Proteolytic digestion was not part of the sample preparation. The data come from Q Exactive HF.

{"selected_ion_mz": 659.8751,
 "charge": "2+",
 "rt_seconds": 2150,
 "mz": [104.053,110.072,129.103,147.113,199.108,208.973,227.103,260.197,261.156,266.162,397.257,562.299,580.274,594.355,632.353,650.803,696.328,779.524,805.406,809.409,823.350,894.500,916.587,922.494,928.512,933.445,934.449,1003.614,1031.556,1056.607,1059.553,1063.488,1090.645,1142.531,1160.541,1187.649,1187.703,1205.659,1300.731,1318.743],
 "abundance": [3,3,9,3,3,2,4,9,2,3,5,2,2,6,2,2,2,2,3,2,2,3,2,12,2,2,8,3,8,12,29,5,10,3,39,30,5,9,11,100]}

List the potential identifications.
MPSSHRILHKL
Chance of being right: 0.99

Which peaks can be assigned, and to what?
1318.743 -> parent, 1187.649 -> b10, 1059.553 -> b9, 922.494 -> b8, 1090.645 -> y9, 260.197 -> y2, 1031.556 -> a9, 594.355 -> y10(2+), 1187.703 -> y10, 397.257 -> y3, 104.053 -> immonium M, 894.500 -> a8, 1003.614 -> y8, 110.072 -> immonium H, 809.409 -> b7, 916.587 -> y7, 696.328 -> b6, 779.524 -> y6

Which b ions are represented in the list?
b6, b7, b8, b9 and b10.

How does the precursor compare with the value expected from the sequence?
Calc. m/z 659.8743, error +1.3 ppm.